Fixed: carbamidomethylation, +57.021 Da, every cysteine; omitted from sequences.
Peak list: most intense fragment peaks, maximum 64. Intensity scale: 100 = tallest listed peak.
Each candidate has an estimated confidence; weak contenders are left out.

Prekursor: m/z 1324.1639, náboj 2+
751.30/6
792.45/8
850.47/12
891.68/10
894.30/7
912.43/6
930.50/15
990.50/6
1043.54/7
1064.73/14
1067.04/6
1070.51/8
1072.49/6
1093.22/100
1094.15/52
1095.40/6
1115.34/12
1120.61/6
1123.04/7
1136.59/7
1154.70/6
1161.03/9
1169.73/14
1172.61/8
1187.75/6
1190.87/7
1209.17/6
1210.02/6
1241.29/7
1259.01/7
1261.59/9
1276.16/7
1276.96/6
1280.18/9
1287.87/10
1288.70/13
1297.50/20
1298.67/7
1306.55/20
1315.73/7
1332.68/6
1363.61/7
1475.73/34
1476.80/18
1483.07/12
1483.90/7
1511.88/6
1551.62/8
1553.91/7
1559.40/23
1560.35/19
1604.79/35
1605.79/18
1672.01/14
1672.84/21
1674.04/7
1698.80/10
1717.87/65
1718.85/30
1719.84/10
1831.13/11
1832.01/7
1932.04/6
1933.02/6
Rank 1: ETCEPVTIIECPPMVVVGAVGYVK, probability 0.90
PTMs: only the fixed ones
Share of listed intensity explained: 38%
Bond coverage: 11 of 23
Peak identities: y8 (792.45) | y16-H2O++ (850.47) | y9 (891.68) | b8-H2O (912.43) | b8 (930.50) | y10 (990.50) | b9 (1043.54) | y20++ (1064.73) | b10-H2O (1154.70) | b10 (1172.61) | y22++ (1209.17) | b11 (1332.68) | y14 (1475.73) | y14 M+1 (1476.80) | y15 (1604.79) | y15 M+1 (1605.79) | y16 (1717.87) | y16 M+1 (1718.85) | y17 (1831.13) | y17 M+1 (1832.01) | y18 (1932.04) | y18 M+1 (1933.02)

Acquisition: Organism(s): Chlamydomonas reinhardtii. Experimental condition: run type: fraction series; strain: UTEX 2337 (cell wall-less); material: whole cells; extract: nuclear extract (CelLytic PN kit); method: size exclusion fractionation (BioSep-SEC-s4000), Orbitrap Fusion; fraction: 14. Proteins were proteolysed with trypsin. Fragment tolerance: 0.5 m/z.